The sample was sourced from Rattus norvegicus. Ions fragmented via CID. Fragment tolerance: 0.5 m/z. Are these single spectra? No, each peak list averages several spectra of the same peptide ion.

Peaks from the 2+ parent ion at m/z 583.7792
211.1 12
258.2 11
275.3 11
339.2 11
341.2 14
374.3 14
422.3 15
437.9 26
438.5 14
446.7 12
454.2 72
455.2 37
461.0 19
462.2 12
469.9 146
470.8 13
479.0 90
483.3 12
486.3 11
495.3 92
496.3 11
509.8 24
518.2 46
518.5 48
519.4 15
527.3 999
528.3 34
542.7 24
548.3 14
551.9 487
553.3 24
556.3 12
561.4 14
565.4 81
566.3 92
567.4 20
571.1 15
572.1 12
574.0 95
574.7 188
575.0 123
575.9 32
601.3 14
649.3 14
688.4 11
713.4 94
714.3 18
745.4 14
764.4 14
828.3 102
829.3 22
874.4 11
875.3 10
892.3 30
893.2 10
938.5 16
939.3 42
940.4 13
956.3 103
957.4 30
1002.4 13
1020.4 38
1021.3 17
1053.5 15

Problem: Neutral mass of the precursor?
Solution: 1165.544 Da; that is (m/z − 1.00728) times 2.

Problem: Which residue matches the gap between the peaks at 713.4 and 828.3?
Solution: Delta = 114.9; match: aspartate (D) (residue mass 115.0).

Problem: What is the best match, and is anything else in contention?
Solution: LPQDM[Oxidation]SGFQK [firm, 99%]

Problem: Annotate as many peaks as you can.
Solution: 527.3 -> y9^2, 574.7 -> prec-18^2, 469.9 -> y8-18^2, 956.3 -> y8, 828.3 -> y7, 713.4 -> y6, 566.3 -> y5, 479.0 -> y8^2, 454.2 -> b4, 518.2 -> y9-18^2, 939.3 -> y8-17, 1020.4 -> b9, 892.3 -> b8, 957.4 -> y8 13C, 829.3 -> y7 13C, 567.4 -> y5 13C, 714.3 -> y6 13C, 1021.3 -> b9 13C, 940.4 -> y8-17 13C, 893.2 -> b8 13C

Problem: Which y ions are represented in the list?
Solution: y5, y6, y7, y8 and y9.

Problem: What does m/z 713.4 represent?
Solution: At m/z 713.4 the ion is y6, which denotes the last 6 residues (MSGFQK), charge 1+.

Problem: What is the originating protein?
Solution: Complement component receptor 1-like protein (Cr1l, Q63135), residues 359 to 368.

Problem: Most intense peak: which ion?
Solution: m/z 527.3 is due to y9^2, that is, the last 9 residues (PQDMSGFQK), charge 2+.